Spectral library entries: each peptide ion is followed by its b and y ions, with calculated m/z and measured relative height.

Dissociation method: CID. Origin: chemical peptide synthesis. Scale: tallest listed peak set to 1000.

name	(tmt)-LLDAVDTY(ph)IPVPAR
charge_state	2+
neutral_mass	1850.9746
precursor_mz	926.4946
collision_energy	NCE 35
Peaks
343.254 , 470 "b1"
442.277 , 30 "y4"
456.338 , 160 "b2"
498.749 , 40 "y8++"
539.330 , 230 "y5"
556.263 , 30 "y9++"
571.365 , 830 "b3"
605.797 , 50 "y10++"
641.316 , 50 "y11++"
642.402 , 200 "b4"
652.414 , 120 "y6"
698.829 , 60 "y12++"
741.471 , 290 "b5"
856.498 , 800 "b6"
895.444 , 1000 "y7"
957.545 , 100 "b7"
996.491 , 640 "y8"
1111.518 , 290 "y9"
1200.575 , 90 "b8"
1210.587 , 140 "y10"
1281.624 , 610 "y11"
1313.659 , 340 "b9"
1396.651 , 180 "y12"
1410.712 , 40 "b10"
1509.780 , 530 "b11"
1606.833 , 10 "b12"
1677.870 , 60 "b13"

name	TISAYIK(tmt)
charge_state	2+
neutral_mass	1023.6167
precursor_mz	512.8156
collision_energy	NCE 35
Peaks
215.139 , 240 "b2"
302.171 , 70 "b3"
373.208 , 90 "b4"
376.276 , 990 "y1"
405.750 , 260 "y5++"
462.292 , 10 "y6++"
489.360 , 1000 "y2"
536.271 , 230 "b5"
649.356 , 240 "b6"
652.423 , 600 "y3"
723.460 , 130 "y4"
810.492 , 800 "y5"

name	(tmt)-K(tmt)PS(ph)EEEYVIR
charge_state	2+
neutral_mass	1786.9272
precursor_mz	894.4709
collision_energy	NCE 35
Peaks
387.271 , 20 "y3"
550.335 , 200 "y4"
587.428 , 1000 "b1"
679.377 , 130 "y5"
684.481 , 10 "b2"
750.873 , 40 "b8++"
807.415 , 40 "b9++"
808.420 , 120 "y6"
851.479 , 20 "b3"
937.463 , 150 "y7"
980.522 , 20 "b4"
1104.461 , 370 "y8"
1109.564 , 50 "b5"
1201.514 , 380 "y9"
1238.607 , 80 "b6"
1401.670 , 20 "b7"
1500.739 , 10 "b8"
1613.823 , 40 "b9"

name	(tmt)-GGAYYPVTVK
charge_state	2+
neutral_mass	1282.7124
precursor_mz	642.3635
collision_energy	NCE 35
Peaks
246.181 , 60 "y2"
347.229 , 130 "y3"
415.250 , 40 "b3"
435.242 , 10 "y7++"
543.350 , 190 "y5"
578.314 , 220 "b4"
706.413 , 30 "y6"
741.377 , 1000 "b5"
838.430 , 20 "b6"
869.477 , 10 "y7"
937.498 , 320 "b7"
1038.546 , 200 "b8"
1137.614 , 120 "b9"

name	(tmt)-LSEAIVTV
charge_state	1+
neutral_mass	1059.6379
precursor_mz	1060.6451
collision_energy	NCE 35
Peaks
343.254 , 40 "b1"
430.286 , 50 "b2"
559.329 , 280 "b3"
630.366 , 650 "b4"
743.450 , 940 "b5"
842.518 , 1000 "b6"
943.566 , 490 "b7"

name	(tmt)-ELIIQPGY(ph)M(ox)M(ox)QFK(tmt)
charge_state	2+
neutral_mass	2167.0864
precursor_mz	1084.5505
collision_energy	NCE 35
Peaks
359.213 , 100 "b1"
376.276 , 50 "y1"
472.297 , 200 "b2"
523.344 , 40 "y2"
585.381 , 400 "b3"
651.403 , 20 "y3"
671.792 , 20 "y8++"
698.465 , 520 "b4"
798.438 , 80 "y4"
826.524 , 1000 "b5"
923.576 , 20 "b6"
945.474 , 20 "y5"
980.598 , 60 "b7"
1188.503 , 20 "y6"
1223.627 , 30 "b8"
1245.525 , 80 "y7"
1342.577 , 580 "y8"
1370.663 , 10 "b9"
1470.636 , 30 "y9"
1517.698 , 10 "b10"
1583.720 , 100 "y10"
1645.757 , 10 "b11"
1696.804 , 40 "y11"
1792.825 , 30 "b12"
1809.888 , 20 "y12"